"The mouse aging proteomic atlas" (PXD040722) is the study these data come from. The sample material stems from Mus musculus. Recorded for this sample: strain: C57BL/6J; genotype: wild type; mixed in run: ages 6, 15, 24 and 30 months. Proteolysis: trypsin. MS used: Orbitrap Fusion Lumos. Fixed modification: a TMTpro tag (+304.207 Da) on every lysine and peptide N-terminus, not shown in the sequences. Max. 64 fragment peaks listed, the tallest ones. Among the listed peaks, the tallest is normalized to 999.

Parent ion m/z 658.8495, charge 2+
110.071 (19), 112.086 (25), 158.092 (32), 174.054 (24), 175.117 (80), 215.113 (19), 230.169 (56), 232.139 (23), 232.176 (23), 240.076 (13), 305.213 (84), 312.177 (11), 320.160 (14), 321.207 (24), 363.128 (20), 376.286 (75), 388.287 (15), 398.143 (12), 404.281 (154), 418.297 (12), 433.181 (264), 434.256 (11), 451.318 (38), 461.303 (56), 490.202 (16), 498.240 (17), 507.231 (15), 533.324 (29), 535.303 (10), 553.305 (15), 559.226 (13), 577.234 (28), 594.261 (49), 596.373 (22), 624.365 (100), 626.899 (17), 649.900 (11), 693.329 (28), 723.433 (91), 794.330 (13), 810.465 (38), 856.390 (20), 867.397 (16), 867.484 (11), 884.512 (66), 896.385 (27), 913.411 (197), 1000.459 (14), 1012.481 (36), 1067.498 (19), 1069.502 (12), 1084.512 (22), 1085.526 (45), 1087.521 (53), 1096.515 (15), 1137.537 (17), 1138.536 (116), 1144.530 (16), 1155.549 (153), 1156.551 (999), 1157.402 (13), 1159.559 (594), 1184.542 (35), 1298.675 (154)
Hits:
1) VGYVSGW(diox)GR 90%
Mods: dioxidation on W7; Elemental formula: C53[13C]7H90N14[15N]2O17; Calculated monoisotopic mass: 1315.6845 Da; Share of listed intensity explained: 35%; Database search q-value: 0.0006; Taxon: Mus musculus; Measured neutral mass: 1315.684 Da
Peaks accounted for: 433.181 y3-NH3, 913.411 y8, 404.281 b1, 624.365 b3, 723.433 b4, 305.213 cleaved tag, 175.117 y1, 376.286 a1, 461.303 b2, 594.261 y5, 810.465 b5, 158.092 y1-NH3, 693.329 y6, 577.234 y5-NH3, 896.385 y8-NH3, 112.086 Imm-R-NH3, 232.139 y2, 596.373 a3, 856.390 y7, 363.128 internal SGW(diox), 215.113 y2-NH3, 490.202 y4-NH3, 507.231 y4, 320.160 internal GYV, 867.484 b6